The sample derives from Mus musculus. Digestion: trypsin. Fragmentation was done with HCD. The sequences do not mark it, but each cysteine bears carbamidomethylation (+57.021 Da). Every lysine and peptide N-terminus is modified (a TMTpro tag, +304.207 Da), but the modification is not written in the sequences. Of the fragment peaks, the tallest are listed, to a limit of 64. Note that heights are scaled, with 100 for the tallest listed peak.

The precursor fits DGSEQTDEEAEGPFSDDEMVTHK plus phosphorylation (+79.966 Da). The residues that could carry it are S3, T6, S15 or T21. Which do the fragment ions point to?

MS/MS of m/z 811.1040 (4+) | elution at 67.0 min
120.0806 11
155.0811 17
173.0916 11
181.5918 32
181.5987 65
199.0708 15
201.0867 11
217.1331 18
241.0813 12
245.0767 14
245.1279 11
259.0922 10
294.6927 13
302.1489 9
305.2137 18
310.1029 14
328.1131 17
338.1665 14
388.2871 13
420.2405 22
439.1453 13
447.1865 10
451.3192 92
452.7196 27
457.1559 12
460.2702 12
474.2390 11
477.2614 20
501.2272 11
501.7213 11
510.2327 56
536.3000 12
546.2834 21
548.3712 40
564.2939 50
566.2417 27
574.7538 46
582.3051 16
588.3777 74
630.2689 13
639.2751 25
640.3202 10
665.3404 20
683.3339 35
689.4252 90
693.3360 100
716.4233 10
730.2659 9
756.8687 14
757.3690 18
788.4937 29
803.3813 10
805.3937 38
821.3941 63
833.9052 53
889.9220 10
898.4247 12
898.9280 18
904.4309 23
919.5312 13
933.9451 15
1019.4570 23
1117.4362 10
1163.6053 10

The modification lies on T6, hence DGSEQT[+79.9663]DEEAEGPFSDDEMVTHK. A fit to b3 at 564.2939, b4 at 693.3360 and b5 at 821.3941 is obtained with T6 and not with S3. With the modification on T6 there is a fit to y9^2 at 683.3339, y11^2 at 805.3937 and y12^2 at 833.9052; with it on S15 there is not. Placement on T6 fits y3 at 689.4252, y11^2 at 805.3937 and y12^2 at 833.9052; placement on T21 does not.

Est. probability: 0.98
Ion assignments: imm F 120.0806, int. GP 155.0811, int. EA-28 173.0916, int. EA 201.0867, int. PF-28 217.1331, int. EE-18 241.0813, int. DE 245.0767, int. PF 245.1279, int. EE 259.0922, y2^2 294.6927, int. GPF 302.1489, whole tag 305.2137, b1 420.2405, int. PFSD 447.1865, y1 451.3192, y5^2 460.2702, b2 477.2614, a3 536.3000, b3-18 546.2834, b3 564.2939, y7^2 582.3051, y2 588.3777, a4 665.3404, y9^2 683.3339, y3 689.4252, b4 693.3360, y10^2 756.8687, y10^2 iso1 757.3690, y4 788.4937, b5-18 803.3813, y11^2 805.3937, b5 821.3941, y12^2 833.9052, y13^2 898.4247, y13^2 iso1 898.9280, b6-98 904.4309, y5 919.5312, y14^2 933.9451, b7-98 1019.4570, b7 1117.4362, y7 1163.6053